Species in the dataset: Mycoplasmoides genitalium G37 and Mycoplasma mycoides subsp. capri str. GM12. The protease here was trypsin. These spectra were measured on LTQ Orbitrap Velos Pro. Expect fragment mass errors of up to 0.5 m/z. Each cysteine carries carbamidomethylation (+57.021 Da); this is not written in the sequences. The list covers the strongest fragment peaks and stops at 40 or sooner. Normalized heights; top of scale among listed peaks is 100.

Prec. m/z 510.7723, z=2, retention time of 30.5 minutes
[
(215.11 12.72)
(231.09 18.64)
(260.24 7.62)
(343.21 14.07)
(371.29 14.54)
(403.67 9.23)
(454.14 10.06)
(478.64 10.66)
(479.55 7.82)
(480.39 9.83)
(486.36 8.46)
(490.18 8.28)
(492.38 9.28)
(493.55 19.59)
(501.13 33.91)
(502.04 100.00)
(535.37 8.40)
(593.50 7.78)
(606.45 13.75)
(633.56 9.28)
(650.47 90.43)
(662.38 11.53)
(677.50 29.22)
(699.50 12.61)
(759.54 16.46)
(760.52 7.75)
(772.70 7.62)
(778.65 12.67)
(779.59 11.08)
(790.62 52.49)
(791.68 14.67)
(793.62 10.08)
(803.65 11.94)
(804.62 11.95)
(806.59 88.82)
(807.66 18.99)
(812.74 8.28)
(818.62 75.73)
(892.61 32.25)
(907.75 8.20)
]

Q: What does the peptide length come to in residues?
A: 10 residues.

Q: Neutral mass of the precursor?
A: Applying (m/z − 1.00728) × 2 yields 1019.530 Da.

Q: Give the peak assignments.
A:
precursor-H2O^2+	502.04
y6	650.47
y8	806.59
y8 isotope	807.66
b4	371.29
b2	215.11
b8	803.65
y4	480.39
y9	907.75
y5	593.50

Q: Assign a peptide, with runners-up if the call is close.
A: LTGVGLM[Oxidation]DAK, probability 99%

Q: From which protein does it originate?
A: Large ribosomal subunit protein bL12 (rplL, Q6MRX7, Mycoplasma mycoides), residues 76 to 85.

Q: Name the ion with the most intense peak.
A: m/z 502.04 represents precursor-H2O^2+, namely the whole peptide after loss of water.